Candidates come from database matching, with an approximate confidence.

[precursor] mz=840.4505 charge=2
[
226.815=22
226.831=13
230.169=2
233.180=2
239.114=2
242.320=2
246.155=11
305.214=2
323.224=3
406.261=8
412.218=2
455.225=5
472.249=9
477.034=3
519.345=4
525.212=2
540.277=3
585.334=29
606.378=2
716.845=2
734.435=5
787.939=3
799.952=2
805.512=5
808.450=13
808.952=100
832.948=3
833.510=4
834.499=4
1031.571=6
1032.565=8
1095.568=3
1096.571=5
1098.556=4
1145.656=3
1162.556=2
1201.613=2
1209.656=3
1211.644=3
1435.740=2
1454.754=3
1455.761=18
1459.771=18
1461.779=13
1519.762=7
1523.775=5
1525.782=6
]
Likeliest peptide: (+304.21)-TLSQVM(+15.99)DIPEAR 0.99
Protein match: NADH dehydrogenase I chain E (nuoE, Q6MIR6)
Order not fixed by the main ion series: M6-D7, P9-E10, A11-R12
Labelled peaks: 246.155 [y2]; 305.214 [whole tag]; 406.261 [b1]; 455.225 [y4-17]; 472.249 [y4]; 519.345 [b2]; 585.334 [y5]; 606.378 [b3]; 734.435 [b4]; 805.512 [a5]; 808.450 [p-64^2]; 833.510 [b5]; 1031.571 [b7-64]; 1095.568 [b7]

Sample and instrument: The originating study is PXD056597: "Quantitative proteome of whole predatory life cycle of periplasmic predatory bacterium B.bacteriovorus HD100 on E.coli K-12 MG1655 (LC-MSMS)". Material from Bdellovibrio bacteriovorus HD100 was analysed. Experimental condition: strain: HD100 and K-12 MG1655; material: cell pellet; genotype: wild type; medium: Ca/HEPES buffer. Proteins were subjected to digestion with trypsin. Mass spectrometer used: Orbitrap Fusion Lumos.